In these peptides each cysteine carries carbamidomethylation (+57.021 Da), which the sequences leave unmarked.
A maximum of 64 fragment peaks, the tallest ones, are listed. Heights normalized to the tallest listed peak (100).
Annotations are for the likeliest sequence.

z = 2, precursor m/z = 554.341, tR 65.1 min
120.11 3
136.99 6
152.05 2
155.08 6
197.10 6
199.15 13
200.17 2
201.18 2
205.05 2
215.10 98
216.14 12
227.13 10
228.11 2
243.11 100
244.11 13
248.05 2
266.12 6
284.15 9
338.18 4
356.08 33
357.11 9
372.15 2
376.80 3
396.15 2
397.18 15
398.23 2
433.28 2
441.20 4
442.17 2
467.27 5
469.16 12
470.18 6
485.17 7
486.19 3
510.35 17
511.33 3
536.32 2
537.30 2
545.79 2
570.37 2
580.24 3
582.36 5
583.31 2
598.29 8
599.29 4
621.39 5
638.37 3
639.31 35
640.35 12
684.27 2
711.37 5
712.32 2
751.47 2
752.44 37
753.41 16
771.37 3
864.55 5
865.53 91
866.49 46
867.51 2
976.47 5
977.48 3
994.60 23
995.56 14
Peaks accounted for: {"155.08": "y1", "284.15": "y2", "397.18": "y3", "510.35": "y4", "639.31": "y5", "752.44": "y6", "376.80": "y6++", "865.53": "y7", "433.28": "y7++", "994.60": "y8", "243.11": "b2", "356.08": "b3", "469.16": "b4", "598.29": "b5", "711.37": "b6", "136.99": "y1-H2O", "266.12": "y2-H2O", "621.39": "y5-H2O", "976.47": "y8-H2O", "338.18": "b3-H2O", "580.24": "b5-H2O", "215.10": "a2", "357.11": "b3 iso1", "398.23": "y3 iso1", "511.33": "y4 iso1", "599.29": "b5 iso1", "640.35": "y5 iso1", "712.32": "b6 iso1", "753.41": "y6 iso1", "866.49": "y7 iso1", "995.56": "y8 iso1"}
Interpretation: LELIELLEK[Label:13C(6)15N(2)], probability 0.99
Mods: a heavy SILAC label on K9
Chemical formula: C45[13C]6H90N8[15N]2O16
Bonds covered: 8 of 8
Protein: Clathrin heavy chain (CHC1, P22137)
Protein positions: 1008-1016
Organism: Saccharomyces cerevisiae
Residues the ladder does not order: none

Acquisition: The material is from Saccharomyces cerevisiae. Sample conditions: material: chromatin fraction. The protein sample was treated with trypsin for digestion. The fragmentation method was HCD, and the measurements were made on Orbitrap Fusion. Fragments were measured at unit resolution, so match them within 0.5 m/z.